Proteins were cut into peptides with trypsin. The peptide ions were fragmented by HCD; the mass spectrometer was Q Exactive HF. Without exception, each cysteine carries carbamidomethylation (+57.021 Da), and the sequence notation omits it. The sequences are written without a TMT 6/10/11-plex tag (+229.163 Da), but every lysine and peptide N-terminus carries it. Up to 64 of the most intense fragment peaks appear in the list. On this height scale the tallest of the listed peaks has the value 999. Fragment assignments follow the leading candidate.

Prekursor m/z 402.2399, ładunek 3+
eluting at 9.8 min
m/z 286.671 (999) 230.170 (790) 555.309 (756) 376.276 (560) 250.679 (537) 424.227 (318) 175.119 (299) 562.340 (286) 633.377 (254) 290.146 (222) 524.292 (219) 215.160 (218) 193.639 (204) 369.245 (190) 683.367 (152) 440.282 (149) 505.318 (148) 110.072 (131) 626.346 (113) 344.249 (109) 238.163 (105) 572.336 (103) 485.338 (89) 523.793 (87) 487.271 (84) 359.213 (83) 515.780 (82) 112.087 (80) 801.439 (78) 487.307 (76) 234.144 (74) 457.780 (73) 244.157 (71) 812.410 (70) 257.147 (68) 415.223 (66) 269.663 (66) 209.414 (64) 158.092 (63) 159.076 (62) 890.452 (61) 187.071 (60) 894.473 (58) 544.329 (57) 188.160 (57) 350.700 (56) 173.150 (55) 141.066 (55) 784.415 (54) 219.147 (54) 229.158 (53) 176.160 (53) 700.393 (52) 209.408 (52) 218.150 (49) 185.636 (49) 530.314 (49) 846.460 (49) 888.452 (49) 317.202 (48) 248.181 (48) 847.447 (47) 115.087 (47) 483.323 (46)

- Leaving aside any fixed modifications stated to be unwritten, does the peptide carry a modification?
  Negative.

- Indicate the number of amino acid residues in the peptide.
  It has 7 residues.

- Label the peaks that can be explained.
  112.09 → R-NH3 immonium
159.08 → AD-CO internal
187.07 → AD internal
193.64 → b1++
229.16 → b2++
230.17 → tag ion
244.16 → y2-H2O++
286.67 → b3++
350.70 → b5++
376.28 → y1
415.22 → b6++
440.28 → b2-NH3
487.31 → y2-H2O
505.32 → y2
544.33 → y3-H2O
555.31 → b3-NH3
562.34 → y3
572.34 → b3
626.35 → b4-NH3
633.38 → y4
683.37 → b5-NH3
700.39 → b5
812.41 → b6-NH3

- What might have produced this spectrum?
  {"RADAGEK": "confident, 99%"}

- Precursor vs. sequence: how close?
  The computed m/z is 402.2399; the error is therefore +0.1 ppm.

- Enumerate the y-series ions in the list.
  y1, y2, y3 and y4.

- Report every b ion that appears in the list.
  b1, b2, b3, b5 and b6.

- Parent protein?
  Glutamine--tRNA ligase (QARS1, P47897), residues 667 to 673.